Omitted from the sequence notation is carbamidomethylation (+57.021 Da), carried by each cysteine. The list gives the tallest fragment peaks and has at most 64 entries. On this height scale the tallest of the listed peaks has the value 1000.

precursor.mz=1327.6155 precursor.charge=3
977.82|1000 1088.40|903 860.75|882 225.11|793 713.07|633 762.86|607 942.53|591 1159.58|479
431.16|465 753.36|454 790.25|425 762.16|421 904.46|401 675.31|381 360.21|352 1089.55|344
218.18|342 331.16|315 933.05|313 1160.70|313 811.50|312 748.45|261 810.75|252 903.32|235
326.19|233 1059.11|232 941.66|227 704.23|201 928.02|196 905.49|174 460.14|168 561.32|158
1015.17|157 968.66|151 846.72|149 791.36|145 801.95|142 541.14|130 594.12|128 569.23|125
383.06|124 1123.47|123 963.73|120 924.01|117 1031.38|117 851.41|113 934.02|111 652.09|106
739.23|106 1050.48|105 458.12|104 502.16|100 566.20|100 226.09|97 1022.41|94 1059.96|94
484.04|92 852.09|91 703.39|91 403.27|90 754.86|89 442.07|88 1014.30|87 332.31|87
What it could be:
#1 SHTGWTTGGHTGEDVPVYAYGPSSETFAGQIDNTEIAK, probability 99%
Modified residues: none
Elemental formula: C174H254N46O62
Calculated monoisotopic mass: 3979.8137 Da
Intensity explained: 61%
Bonds covered: 23 of 37
Protein's organism: Bacillus subtilis
Measured neutral mass: 3979.825 Da
Order not fixed by the main ion series: S1-H2, T6-H10, G12-D14, Y18-A19, P22-F27, A37-K38
Matched peaks: {"977.82": "b19 2+", "1088.40": "y10", "860.75": "b17 2+", "225.11": "b2", "713.07": "b14 2+", "1159.58": "y11", "790.25": "y7", "762.16": "b15 2+", "904.46": "y17 2+", "675.31": "y6", "1089.55": "y10 13C", "218.18": "y2", "331.16": "y3", "1160.70": "y11 13C", "810.75": "b16 2+", "903.32": "y8", "326.19": "b3", "1059.11": "b20 2+", "941.66": "b27 3+ or b18 2+", "460.14": "y4", "561.32": "y5", "968.66": "b19-H2O 2+", "791.36": "y7 13C", "569.23": "b5", "383.06": "b4", "1123.47": "b11", "1031.38": "y9", "652.09": "b19 3+ or b6-H2O", "1022.41": "b10"}

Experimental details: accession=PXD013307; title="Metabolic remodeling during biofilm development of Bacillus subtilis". The specimen is from Bacillus subtilis subsp. subtilis NCIB 3610 = ATCC 6051 = DSM 10. Conditions of this sample: strain: NCIB 3610; material: pellicle biofilm cells; time: 32 h. Proteins were digested with trypsin. Precursor fragmentation: HCD. Fragment m/z values are accurate only to about 0.5.